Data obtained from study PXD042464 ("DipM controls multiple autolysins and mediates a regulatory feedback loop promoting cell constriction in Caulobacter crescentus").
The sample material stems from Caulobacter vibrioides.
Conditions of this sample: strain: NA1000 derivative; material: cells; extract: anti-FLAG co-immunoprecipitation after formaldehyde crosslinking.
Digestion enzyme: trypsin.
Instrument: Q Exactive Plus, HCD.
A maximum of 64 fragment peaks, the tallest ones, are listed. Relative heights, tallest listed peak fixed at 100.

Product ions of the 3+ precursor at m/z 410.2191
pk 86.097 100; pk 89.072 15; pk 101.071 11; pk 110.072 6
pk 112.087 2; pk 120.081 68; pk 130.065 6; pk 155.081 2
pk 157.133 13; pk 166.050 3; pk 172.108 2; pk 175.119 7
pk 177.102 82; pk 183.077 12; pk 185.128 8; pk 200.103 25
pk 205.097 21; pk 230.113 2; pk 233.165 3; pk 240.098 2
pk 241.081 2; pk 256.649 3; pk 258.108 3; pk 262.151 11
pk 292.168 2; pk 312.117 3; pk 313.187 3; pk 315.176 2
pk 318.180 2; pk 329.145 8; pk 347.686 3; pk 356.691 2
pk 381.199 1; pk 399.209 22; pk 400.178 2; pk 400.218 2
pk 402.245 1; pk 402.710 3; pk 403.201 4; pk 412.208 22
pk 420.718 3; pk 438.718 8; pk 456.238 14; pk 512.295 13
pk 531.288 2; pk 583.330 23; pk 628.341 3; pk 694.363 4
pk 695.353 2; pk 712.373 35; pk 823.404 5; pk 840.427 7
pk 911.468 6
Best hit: GFIAQEAIHSR
Probability: 0.99
Theoretical neutral mass: 1227.6360 Da
Explained intensity: 88%
Backbone bonds with an ion: 9 of 10
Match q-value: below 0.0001
From protein: Metal-dependent hydrolase (CCNA_01406, A0A0H3C6G1)
Residues: 79-89
Observed mass: 1227.635 Da
Assignments:
| m/z | ion |
|---|---|
| 86.097 | imm(L/I) |
| 101.071 | imm(Q) |
| 110.072 | imm(H) |
| 112.087 | imm(R-NH3) |
| 120.081 | imm(F) |
| 157.133 | int(IA-CO) |
| 172.108 | int(AQ-CO) |
| 175.119 | y1 |
| 177.102 | a2 |
| 185.128 | int(IA) |
| 200.103 | int(AQ) |
| 205.097 | b2 |
| 230.113 | int(QE-CO) |
| 240.098 | int(QE-H2O) |
| 256.649 | y4^2 |
| 258.108 | int(QE) |
| 262.151 | y2 |
| 292.168 | y5^2 |
| 313.187 | int(IAQ) |
| 318.180 | b3 |
| 329.145 | int(AQE) |
| 347.686 | y6-H2O^2 |
| 356.691 | y6^2 |
| 381.199 | y3-H2O |
| 399.209 | y3 |
| 412.208 | y7-NH3^2 |
| 420.718 | y7^2 |
| 456.238 | y8^2 |
| 512.295 | y4 |
| 583.330 | y5 |
| 694.363 | y6-H2O |
| 695.353 | y6-NH3 |
| 712.373 | y6 |
| 823.404 | y7-NH3 |
| 840.427 | y7 |
| 911.468 | y8 |